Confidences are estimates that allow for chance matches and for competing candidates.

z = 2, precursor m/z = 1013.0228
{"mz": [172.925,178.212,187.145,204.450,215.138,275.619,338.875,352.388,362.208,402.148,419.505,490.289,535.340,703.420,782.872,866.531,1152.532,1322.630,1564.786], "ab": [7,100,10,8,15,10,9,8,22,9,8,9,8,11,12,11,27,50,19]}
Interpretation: TLFVK(gg)GLSEDTTEETLK
Reliability: probable, 90%
Also possible: nothing close
Modifications: a diglycine remnant of ubiquitin on K5 | Formula: C88H145N21O33 | Theoretical neutral mass: 2024.0314 Da | Bond coverage: 6 of 16 | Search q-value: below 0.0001 | Protein match: Nucleolin (NCL, P19338) | Residues: 573-589 | Protein's organism: Homo sapiens | Measured neutral mass: 2024.031 Da | Order not fixed by the main ion series: T1-L2, G6-L7, S8-E13, E14-K17
Matched peaks: 187.145 -> a_2; 215.138 -> b_2; 362.208 -> b_3; 490.289 -> y_4; 703.420 -> b_5; 1152.532 -> y_10; 1322.630 -> y_12; 1564.786 -> y_13

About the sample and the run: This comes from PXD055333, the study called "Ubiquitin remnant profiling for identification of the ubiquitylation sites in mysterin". Sample organism: Homo sapiens. The sample: strain: HEK293T; material: cells; genotype: mysterin RING finger mutant (H4014N) overexpression; extract: K-ε-GG ubiquitin remnant peptide enrichment. The protease here was trypsin. Mass spectrometer Orbitrap Fusion Lumos, fragmentation HCD.